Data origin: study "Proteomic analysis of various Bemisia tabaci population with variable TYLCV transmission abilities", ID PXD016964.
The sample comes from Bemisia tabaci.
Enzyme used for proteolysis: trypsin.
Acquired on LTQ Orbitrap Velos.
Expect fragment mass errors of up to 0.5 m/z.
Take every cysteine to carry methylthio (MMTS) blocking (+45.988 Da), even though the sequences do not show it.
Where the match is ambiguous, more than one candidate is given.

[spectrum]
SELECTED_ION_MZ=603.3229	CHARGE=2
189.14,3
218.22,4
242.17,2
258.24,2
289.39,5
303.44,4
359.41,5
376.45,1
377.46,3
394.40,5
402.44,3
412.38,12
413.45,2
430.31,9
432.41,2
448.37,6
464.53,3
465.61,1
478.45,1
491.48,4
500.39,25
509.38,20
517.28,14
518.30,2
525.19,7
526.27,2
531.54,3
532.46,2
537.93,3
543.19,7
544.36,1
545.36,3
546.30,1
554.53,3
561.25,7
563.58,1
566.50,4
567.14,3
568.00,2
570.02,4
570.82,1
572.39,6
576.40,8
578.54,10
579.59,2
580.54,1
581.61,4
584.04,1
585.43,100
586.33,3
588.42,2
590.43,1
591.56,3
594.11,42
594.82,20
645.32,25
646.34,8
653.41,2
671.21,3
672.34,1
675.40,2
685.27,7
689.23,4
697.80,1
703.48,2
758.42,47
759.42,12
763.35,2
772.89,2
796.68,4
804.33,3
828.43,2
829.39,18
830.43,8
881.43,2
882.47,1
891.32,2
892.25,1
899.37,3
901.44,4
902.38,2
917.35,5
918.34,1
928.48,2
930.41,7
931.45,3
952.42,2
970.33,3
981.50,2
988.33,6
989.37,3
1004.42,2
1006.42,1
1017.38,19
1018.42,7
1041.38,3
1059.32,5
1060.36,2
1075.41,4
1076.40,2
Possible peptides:
1. STSTALQDLAAK | 99%
Formula: C50H88N14O20 | Precursor error: +1.1 ppm | Bond coverage: 9 of 11 | Order taken from the database: S1-T2, A11-K12
Labelled peaks: 189.14 [b2] | 218.22 [y2] | 430.31 [b5-H2O] | 500.39 [y10-H2O²⁺ or y5-NH3] | 509.38 [y10²⁺] | 517.28 [y5] | 518.30 [y5+i] | 543.19 [b6-H2O] | 544.36 [b6-H2O+i] | 561.25 [b6] | 594.11 [prec-H2O²⁺] | 645.32 [y6] | 646.34 [y6+i] | 671.21 [b7-H2O] | 689.23 [b7] | 758.42 [y7] | 759.42 [y7+i] | 804.33 [b8] | 829.39 [y8] | 830.43 [y8+i] | 899.37 [b9-H2O] | 917.35 [b9] | 918.34 [b9+i] | 930.41 [y9] | 931.45 [y9+i] | 988.33 [b10] | 989.37 [b10+i] | 1017.38 [y10] | 1018.42 [y10+i]